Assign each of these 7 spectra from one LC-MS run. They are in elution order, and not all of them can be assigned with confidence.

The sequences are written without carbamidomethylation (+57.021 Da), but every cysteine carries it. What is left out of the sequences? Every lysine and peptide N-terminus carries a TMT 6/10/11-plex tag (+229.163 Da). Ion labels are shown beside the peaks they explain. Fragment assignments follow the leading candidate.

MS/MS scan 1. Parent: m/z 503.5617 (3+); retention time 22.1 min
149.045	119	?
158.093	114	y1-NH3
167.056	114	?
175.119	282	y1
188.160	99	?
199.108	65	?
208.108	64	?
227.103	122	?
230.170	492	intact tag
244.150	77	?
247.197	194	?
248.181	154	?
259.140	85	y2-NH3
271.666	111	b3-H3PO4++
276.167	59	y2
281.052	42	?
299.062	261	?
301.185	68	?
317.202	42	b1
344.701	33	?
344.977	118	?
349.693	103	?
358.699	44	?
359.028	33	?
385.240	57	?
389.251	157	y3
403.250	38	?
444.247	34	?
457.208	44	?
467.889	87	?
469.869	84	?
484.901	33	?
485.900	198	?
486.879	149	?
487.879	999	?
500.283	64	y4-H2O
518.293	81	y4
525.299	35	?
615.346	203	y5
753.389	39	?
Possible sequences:
* SS[Phospho]RSS[Phospho]PELTR [55%]
* SS[Phospho]RS[Phospho]SPELTR [25%]
* SSRS[Phospho]S[Phospho]PELTR [10%]
* S[Phospho]SRSS[Phospho]PELTR [5%]

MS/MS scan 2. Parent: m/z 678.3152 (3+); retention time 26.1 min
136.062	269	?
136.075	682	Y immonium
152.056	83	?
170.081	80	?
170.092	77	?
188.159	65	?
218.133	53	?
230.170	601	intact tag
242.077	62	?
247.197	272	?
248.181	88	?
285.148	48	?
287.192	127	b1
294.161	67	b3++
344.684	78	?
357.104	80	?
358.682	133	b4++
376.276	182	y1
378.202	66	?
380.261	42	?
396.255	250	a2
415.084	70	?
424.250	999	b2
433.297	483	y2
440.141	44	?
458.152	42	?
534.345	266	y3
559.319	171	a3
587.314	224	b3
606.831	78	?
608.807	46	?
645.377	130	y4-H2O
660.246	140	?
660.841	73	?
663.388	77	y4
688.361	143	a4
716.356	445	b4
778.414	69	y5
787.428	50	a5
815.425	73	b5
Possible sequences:
* GHYEVT[Phospho]GSDDETGK [55%]
* GHYEVTGS[Phospho]DDETGK [45%]

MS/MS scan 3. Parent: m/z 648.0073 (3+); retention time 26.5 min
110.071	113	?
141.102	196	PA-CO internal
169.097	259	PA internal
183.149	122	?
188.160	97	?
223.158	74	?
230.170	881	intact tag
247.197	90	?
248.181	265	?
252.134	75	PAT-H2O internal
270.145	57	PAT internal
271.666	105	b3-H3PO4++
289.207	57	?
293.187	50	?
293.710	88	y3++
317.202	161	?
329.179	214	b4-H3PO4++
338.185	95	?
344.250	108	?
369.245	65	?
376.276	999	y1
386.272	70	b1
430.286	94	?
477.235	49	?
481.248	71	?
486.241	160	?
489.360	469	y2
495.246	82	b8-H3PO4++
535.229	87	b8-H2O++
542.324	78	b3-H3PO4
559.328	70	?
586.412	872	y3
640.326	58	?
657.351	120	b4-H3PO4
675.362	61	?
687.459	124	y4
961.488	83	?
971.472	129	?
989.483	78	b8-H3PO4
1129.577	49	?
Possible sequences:
* RSS[Phospho]DTSGSPATPLK [35%]
* RSSDTSGS[Phospho]PATPLK [25%]
* RS[Phospho]SDTSGSPATPLK [20%]
* RSSDTS[Phospho]GSPATPLK [10%]

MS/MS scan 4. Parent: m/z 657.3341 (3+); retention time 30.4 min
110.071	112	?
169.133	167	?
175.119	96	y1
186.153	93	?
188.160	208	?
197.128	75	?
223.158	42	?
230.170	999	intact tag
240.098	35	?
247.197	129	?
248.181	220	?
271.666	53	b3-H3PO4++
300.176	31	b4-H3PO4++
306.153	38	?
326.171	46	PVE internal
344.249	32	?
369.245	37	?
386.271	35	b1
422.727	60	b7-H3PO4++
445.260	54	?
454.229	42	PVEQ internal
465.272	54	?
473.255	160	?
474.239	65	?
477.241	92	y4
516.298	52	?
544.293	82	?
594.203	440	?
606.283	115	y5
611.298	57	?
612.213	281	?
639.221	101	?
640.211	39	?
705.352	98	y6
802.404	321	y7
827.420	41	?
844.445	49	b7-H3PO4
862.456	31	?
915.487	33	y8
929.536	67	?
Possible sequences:
* RSS[Phospho]GTSGLLPVEQSSR [55%]
* RS[Phospho]SGTSGLLPVEQSSR [45%]

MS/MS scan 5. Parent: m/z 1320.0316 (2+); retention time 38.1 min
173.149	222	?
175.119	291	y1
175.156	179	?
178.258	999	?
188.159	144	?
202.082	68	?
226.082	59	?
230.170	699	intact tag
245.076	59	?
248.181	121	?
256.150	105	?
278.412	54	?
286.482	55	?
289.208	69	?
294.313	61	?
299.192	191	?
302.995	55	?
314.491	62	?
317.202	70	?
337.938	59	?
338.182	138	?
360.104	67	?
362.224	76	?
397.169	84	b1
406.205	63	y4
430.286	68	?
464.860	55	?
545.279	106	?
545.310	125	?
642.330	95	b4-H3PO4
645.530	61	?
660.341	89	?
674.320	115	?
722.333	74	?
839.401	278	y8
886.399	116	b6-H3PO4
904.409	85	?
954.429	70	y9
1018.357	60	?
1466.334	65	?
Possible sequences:
* S[Phospho]IDDEDVDENEDDVYGNSSGR [45%]
* SIDDEDVDENEDDVY[Phospho]GNSSGR [35%]
* other [20%]

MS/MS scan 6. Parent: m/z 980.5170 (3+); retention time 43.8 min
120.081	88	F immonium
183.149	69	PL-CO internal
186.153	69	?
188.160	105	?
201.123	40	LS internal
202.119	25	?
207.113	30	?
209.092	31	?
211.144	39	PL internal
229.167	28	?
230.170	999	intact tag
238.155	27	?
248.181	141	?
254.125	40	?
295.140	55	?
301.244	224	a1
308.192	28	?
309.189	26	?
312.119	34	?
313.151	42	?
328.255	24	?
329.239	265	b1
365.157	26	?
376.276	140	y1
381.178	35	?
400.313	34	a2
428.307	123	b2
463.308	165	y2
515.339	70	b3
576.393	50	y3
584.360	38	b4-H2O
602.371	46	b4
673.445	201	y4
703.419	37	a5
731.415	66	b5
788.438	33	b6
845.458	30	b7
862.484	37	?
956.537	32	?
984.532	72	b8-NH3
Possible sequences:
* VVSSEGGRPSVDLSFQPS[Phospho]QPLSK [65%]
* VVSSEGGRPSVDLS[Phospho]FQPSQPLSK [30%]
* VVSSEGGRPS[Phospho]VDLSFQPSQPLSK [5%]

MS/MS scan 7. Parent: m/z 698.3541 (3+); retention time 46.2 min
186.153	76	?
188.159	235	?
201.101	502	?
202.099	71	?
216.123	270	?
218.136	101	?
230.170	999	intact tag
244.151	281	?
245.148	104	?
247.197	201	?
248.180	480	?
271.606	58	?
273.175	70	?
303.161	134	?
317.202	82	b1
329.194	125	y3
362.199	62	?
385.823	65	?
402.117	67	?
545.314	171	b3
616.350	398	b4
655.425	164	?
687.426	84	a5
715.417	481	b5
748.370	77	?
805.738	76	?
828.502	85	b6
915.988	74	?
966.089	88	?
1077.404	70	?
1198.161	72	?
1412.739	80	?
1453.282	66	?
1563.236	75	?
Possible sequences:
* SIDAVIATASAPPSSS[Phospho]PGR [45%]
* SIDAVIATASAPPS[Phospho]SSPGR [15%]
* SIDAVIAT[Phospho]ASAPPSSSPGR [15%]
* SIDAVIATASAPPSS[Phospho]SPGR [10%]
* other [15%]

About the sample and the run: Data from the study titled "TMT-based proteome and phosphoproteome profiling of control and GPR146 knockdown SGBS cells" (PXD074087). Taxon: Homo sapiens. The study asks how the orphan receptor GPR146 shapes protein abundance and phosphorylation signalling in human SGBS preadipocytes. Control and GPR146 knockdown cells (three replicates each) were multiplexed with TMT6plex and analysed as total proteome input and as TiO2-enriched phosphopeptides, each fractionated by high-pH reversed phase. Conditions of this sample: strain: SGBS; material: preadipocyte cells; extract: TiO2-enriched phosphopeptides; multiplexed conditions: control and GPR146 knockdown, 3 replicates each. Peptides were produced with trypsin as the protease. Fragmentation by HCD; spectra measured on Orbitrap Fusion Lumos.